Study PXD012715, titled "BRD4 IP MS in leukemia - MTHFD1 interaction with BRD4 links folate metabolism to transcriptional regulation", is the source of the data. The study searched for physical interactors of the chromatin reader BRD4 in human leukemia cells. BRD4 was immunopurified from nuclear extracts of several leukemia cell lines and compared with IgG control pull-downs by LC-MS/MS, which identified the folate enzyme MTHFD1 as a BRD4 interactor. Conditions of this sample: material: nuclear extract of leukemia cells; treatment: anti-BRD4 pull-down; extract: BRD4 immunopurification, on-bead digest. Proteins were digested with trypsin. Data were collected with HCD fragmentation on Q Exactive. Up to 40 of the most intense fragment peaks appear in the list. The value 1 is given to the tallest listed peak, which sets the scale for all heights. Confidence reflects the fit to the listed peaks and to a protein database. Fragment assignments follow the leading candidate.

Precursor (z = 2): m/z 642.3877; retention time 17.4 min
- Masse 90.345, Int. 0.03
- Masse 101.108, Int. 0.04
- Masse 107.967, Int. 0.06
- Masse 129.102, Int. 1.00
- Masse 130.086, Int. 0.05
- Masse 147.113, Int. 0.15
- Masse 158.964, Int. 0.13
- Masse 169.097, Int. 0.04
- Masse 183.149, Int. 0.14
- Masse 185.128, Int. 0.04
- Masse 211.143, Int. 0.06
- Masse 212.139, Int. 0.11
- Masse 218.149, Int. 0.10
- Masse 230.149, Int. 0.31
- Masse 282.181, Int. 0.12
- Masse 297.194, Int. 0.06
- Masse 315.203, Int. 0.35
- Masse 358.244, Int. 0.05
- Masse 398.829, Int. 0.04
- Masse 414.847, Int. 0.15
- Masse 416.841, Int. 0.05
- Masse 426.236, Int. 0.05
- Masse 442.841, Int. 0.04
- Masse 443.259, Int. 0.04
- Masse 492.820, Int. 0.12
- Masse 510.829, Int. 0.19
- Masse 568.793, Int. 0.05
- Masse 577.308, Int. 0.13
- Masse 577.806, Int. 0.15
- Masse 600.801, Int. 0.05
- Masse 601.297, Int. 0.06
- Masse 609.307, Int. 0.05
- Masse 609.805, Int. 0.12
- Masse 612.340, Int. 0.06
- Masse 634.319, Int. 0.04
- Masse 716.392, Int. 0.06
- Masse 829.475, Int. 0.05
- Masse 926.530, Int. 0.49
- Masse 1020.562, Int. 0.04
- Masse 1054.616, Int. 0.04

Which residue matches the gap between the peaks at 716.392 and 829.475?
The observed gap, 113.083, agrees with the residue mass of leucine or isoleucine (L/I), 113.084.

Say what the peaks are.
101.108 → a1
129.102 → y1-H2O
130.086 → y1-NH3
147.113 → y1
212.139 → b2-H2O
218.149 → y2
230.149 → b2
282.181 → int PLA
297.194 → y3-H2O
315.203 → y3
358.244 → b3
426.236 → y4-NH3
443.259 → y4
716.392 → y7
829.475 → y8
926.530 → y9
1054.616 → y10

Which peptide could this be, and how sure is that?
* KTKPLATTQPAK 99%

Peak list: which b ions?
b2 and b3.

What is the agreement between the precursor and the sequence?
We calculate m/z 642.3877, so the error is 0.0 ppm.